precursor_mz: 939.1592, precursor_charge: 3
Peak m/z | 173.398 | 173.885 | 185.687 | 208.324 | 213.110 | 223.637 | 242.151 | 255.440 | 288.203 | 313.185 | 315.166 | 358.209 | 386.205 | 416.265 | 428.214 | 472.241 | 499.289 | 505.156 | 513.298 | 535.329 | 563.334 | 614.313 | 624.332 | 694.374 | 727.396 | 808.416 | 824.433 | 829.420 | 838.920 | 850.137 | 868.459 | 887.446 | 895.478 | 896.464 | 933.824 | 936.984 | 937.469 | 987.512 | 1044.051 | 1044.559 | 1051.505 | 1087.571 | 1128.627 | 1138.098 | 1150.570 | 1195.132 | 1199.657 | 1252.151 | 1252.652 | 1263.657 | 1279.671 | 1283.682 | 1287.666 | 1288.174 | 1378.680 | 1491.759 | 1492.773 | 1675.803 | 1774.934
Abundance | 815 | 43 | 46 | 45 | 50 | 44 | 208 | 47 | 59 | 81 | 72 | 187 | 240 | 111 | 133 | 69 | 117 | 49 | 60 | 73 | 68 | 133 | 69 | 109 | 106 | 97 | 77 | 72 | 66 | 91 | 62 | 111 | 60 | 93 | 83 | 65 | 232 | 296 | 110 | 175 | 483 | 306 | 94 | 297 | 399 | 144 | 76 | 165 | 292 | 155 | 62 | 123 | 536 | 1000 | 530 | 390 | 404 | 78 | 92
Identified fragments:
- 1288.174: y24++ isotope
- 1287.666: y24++
- 1087.571: y20++
- 1138.098: y21++
- 987.512: y18++
- 1252.652: y23++ isotope
- 242.151: b2
- 1044.559: y19++ isotope
- 1252.151: y23++
- 428.214: b4
- 887.446: y16++
- 1044.051: y19++
- 1128.627: y10
- 313.185: b3
- 1199.657: y11
- 535.329: y5
- 624.332: b6-H2O
- 936.984: y17++
Proposed peptide: IQADLTSITVVSC(cam)N(deam)LAHTQQVFGIAK
Estimated confidence: 0.80

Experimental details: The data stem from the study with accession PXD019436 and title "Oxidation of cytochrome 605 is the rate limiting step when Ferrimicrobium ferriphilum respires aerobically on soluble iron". Derived from Ferrimicrobium acidiphilum DSM 19497. Experimental condition: run type: fraction series; strain: DSM 19497; material: cells; fraction: basic reverse phase fraction 03. The peptides result from digestion with trypsin. Fragmentation: HCD; instrument: Orbitrap Fusion.